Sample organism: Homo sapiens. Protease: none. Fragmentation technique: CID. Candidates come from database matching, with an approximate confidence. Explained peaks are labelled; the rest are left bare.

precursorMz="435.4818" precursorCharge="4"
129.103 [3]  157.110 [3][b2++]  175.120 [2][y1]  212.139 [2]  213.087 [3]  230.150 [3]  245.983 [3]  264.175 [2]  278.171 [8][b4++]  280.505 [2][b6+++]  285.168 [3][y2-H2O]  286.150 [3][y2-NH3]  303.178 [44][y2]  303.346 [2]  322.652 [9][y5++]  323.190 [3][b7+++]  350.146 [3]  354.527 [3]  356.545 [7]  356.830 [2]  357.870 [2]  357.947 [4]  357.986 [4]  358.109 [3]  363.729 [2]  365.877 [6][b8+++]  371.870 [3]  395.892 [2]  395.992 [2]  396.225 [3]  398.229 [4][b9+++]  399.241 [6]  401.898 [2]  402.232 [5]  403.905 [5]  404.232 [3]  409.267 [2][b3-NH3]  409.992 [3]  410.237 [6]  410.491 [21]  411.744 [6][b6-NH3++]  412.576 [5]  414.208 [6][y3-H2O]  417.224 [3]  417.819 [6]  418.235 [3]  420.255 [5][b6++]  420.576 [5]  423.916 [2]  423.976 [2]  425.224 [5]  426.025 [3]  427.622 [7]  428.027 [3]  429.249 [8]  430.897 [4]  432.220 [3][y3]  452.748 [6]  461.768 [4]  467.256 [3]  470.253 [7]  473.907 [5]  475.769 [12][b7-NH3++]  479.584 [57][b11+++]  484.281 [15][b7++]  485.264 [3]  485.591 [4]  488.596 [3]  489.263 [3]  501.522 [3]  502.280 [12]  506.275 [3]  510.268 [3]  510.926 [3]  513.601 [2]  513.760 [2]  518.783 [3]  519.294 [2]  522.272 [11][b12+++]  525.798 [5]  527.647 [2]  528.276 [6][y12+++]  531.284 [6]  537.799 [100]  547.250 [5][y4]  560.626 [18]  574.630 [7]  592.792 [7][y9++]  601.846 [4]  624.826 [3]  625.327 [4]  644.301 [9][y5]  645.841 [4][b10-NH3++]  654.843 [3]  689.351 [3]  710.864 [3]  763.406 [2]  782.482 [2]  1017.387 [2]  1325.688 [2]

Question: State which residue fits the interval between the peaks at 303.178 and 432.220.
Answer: The spacing comes out at 129.042. That corresponds to glutamate (E), residue mass 129.043.

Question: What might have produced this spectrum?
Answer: RRLEQRQQPDEQR (firm, 99%)

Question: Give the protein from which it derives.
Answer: Heterogeneous nuclear ribonucleoprotein L (HNRNPL, P14866), residues 14 to 26.

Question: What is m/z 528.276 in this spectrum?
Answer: It is y12+++ at m/z 528.276: the last 12 residues (RLEQRQQPDEQR), charge 3+.

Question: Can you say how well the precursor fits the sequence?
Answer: The expected m/z is 435.4818, making the error -0.1 ppm.